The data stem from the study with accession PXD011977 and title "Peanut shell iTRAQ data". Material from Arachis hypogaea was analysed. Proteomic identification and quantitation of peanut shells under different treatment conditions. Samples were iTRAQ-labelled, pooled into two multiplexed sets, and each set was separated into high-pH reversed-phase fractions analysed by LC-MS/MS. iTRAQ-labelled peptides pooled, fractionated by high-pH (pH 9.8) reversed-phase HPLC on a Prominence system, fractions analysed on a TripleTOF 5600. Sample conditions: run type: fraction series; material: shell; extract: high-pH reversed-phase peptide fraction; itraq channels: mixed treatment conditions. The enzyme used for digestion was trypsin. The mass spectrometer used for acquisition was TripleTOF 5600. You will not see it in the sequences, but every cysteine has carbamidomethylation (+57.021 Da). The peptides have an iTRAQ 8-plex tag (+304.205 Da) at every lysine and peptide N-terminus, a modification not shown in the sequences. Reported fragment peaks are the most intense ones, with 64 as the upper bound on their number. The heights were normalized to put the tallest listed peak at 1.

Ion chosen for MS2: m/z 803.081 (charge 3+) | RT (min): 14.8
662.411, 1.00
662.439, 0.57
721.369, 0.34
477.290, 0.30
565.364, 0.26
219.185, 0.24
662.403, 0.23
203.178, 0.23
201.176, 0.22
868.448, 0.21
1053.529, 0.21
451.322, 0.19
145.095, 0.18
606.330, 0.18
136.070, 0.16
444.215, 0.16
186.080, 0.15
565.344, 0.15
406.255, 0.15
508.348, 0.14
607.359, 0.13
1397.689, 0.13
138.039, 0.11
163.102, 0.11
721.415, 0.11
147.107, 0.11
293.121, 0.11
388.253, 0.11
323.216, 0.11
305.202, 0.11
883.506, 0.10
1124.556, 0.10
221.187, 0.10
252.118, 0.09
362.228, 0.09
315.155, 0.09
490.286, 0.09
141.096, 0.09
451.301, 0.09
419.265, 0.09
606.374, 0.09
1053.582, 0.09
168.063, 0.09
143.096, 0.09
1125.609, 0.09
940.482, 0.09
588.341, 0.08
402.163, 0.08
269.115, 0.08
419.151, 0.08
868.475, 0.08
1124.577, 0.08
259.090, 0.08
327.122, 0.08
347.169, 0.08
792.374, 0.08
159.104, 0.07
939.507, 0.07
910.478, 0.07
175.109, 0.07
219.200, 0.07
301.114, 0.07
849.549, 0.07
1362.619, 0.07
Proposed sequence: TAEN(+0.98)FANATGDQGYPGGK, 98%
Theoretical neutral mass: 2406.1913 Da; Bonds covered: 11 of 17; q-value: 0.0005; Organism: Arachis hypogaea; Precursor neutral mass: 2406.221 Da; Order not shown by the fragments: A6-N7, T9-Y14
Fragment assignments:
- internal-GDQ, 301.11
- internal-TGDQ, 402.16
- b1, 406.26
- y1, 451.32
- b2, 477.29
- y2, 508.35
- y3, 565.36
- b3, 606.33
- y4, 662.41
- b4, 721.37
- b5, 868.45
- b7, 1053.53
- b8, 1124.56